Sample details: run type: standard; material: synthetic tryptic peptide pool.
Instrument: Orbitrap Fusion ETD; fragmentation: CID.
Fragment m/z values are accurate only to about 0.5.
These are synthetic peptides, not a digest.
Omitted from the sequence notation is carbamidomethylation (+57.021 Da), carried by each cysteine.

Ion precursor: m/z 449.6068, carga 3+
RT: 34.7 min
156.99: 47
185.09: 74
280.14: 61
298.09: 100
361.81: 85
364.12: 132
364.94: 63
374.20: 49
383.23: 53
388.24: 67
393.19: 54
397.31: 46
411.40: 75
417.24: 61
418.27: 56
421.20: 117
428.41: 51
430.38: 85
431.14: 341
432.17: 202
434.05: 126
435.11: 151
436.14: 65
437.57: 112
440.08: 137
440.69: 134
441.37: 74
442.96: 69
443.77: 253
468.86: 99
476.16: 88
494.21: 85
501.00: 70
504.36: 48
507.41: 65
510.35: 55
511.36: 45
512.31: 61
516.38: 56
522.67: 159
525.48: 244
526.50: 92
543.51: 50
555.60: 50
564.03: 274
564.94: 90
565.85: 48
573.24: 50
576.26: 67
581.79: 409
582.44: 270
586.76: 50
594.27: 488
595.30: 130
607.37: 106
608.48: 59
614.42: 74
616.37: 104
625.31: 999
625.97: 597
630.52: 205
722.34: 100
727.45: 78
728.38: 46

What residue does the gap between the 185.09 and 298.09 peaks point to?
The residue mass of leucine or isoleucine (L/I) is 113.08, which matches the gap of 113.00.

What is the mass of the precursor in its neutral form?
The m/z less the proton mass (1.00728), all multiplied by 3, is 1345.799 Da.

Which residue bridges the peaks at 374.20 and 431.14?
Peak-to-peak difference 56.94; matches glycine (G), residue mass 57.02.

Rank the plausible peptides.
PSIITLKYGNLK
Match confidence: secure

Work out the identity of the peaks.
{"374.20": "y3 +NLK", "431.14": "y4 +G", "594.27": "y5 +Y", "722.34": "y6 +K", "361.81": "y6^2+", "468.86": "y8^2+ +TL", "525.48": "y9^2+ +I", "581.79": "y10^2+ +I", "185.09": "b2 +PS", "298.09": "b3 +I", "512.31": "b5 +IT", "576.26": "y5-H2O", "280.14": "b3-H2O", "393.19": "b4-H2O", "494.21": "b5-H2O", "156.99": "a2", "625.31": "b6 or y11^2+", "443.77": "precursor-H2O^3+", "595.30": "y5 isotope"}

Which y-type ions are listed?
y3, y4, y5, y6, y8, y9 and y10.